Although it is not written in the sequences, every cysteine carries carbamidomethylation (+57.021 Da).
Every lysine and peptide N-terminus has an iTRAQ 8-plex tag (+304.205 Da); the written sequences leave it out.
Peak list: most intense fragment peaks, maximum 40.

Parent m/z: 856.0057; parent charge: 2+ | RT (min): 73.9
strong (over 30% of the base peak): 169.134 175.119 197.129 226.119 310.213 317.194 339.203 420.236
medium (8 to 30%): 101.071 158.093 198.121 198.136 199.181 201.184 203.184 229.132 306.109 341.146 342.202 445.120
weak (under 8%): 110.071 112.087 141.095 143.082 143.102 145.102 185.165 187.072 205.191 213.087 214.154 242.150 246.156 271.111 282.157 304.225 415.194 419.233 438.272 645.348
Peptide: DPQLVPVLIDAAR
Confidence: probable
Modified residues: only the fixed ones; Formula: C70[13C]7H131N20[15N]O22; Monoisotopic mass: 1709.9983 Da; Backbone bonds with an ion: 5 of 12; Neutral mass: 1709.997 Da
Interpreted peaks: 175.119 = y1, 246.156 = y2, 317.194 = y3, 420.236 = b1, 645.348 = b3, 158.093 = y1-NH3, 229.132 = y2-NH3, 415.194 = y4-NH3, 310.213 = int. LVP, 339.203 = int. PQL, 342.202 = int. LID, 438.272 = int. PQLV, 101.071 = imm Q, 112.087 = imm R-NH3

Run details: Sample organism: Rattus rattus. Protein cleavage by trypsin. These are HCD spectra acquired on LTQ Orbitrap Velos.